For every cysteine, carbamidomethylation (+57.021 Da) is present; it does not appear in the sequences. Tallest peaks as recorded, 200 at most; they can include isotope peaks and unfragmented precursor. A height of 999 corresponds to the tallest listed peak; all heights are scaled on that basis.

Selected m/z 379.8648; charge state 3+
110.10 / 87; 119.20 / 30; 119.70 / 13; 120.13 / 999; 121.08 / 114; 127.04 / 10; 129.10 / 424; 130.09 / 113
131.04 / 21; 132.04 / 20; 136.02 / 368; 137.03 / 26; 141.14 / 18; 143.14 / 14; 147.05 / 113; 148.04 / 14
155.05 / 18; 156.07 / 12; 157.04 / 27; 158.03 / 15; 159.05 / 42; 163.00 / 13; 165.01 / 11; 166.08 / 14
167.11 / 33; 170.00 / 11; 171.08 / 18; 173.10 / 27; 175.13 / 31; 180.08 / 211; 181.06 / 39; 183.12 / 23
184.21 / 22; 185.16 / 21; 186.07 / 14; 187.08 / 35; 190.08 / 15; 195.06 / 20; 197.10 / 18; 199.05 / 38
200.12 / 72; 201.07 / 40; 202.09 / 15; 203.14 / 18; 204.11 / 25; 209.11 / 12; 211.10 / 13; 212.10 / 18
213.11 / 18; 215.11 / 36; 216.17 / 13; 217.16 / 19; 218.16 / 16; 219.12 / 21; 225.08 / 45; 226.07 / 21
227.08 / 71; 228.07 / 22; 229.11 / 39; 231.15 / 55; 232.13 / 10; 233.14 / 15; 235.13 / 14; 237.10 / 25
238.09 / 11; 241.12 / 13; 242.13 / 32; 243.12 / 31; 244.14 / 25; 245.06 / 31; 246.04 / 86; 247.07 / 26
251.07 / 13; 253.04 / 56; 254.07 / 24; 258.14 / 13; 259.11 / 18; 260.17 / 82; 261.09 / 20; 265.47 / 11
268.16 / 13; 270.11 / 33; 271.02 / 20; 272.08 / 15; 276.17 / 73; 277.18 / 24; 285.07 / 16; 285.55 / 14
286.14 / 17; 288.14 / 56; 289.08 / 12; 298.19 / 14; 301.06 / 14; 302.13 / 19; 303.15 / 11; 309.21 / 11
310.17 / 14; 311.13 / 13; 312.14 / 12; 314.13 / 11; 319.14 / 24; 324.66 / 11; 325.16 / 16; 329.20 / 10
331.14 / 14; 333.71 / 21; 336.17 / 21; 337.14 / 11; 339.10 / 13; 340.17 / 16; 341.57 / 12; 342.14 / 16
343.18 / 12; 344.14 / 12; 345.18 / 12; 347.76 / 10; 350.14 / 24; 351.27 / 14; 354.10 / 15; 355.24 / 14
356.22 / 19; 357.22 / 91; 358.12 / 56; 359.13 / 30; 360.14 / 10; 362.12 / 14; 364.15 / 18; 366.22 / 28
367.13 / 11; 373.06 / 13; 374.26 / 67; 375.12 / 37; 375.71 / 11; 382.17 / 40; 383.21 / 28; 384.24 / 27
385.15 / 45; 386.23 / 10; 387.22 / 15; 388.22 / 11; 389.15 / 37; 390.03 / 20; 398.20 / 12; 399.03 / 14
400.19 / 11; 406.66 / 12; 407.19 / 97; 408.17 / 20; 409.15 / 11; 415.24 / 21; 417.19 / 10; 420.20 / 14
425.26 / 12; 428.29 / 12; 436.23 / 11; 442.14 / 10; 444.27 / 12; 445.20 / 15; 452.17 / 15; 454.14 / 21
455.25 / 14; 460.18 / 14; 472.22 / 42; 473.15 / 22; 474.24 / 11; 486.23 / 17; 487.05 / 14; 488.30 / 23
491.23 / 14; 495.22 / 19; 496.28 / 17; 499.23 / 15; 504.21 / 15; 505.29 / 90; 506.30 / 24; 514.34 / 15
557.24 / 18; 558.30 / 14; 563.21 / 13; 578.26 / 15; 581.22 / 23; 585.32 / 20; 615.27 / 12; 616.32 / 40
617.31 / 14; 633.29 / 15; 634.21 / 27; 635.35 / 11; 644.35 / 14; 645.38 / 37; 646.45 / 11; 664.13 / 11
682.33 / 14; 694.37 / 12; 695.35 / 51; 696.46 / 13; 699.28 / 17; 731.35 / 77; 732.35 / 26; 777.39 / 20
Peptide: no confident match
Measured neutral mass: 1136.573 Da

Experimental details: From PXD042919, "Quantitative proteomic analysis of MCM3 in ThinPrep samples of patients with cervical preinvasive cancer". The sample under study is from Homo sapiens. Pilot clinical proteomics study testing whether proteins measured in residual ThinPrep cervical cytology samples (notably MCM3 and EVPL) can discriminate women with no lesion (NILM), ASC-US and low-grade lesion or worse (≥LSIL). These runs are the label-free DDA shotgun analyses of individual patient ThinPrep samples, measured in monthly batches on two Orbitrap instruments; targeted PRM was used for quantification. Experimental condition: material: cervical cytology cells (ThinPrep liquid-based sample); method: Orbitrap Fusion, DDA. The enzyme used for digestion was trypsin. Fragments were measured at unit resolution, so match them within 0.5 m/z.